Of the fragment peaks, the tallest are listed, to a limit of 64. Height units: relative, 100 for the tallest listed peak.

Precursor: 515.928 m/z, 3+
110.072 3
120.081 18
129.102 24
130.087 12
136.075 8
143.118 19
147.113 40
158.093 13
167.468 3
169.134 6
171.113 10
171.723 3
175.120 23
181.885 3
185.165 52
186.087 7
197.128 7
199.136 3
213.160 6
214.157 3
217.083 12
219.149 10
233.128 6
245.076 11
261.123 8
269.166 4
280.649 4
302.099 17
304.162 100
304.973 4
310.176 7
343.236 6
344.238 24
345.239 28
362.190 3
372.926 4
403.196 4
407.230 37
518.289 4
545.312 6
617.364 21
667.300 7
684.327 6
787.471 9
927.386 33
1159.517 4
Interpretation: VLPWREDQDPYK
Probability: 90%
PTMs: none
Molecular formula: C71H104N18O21
Calculated monoisotopic mass: 1544.7623 Da
Intensity explained: 29%
Bonds covered: 4 of 11
Source protein: Adenine DNA glycosylase (mutY, O31584)
Position in protein: 30-41
Order not shown by the fragments: V1-L2, P3-D9
What each peak is:
- y1-H2O+, 129.102
- y1-NH3+, 130.087
- Imm-Y, 136.075
- y1+, 147.113
- a2+, 185.165
- b2+, 213.160
- y2+, 310.176
- y3+, 407.230

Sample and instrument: In terms of species, the sample is from Bacillus subtilis subsp. subtilis str. 168. Sample details: strain: 168. Peptides were generated by digestion with trypsin. Recorded on Q Exactive.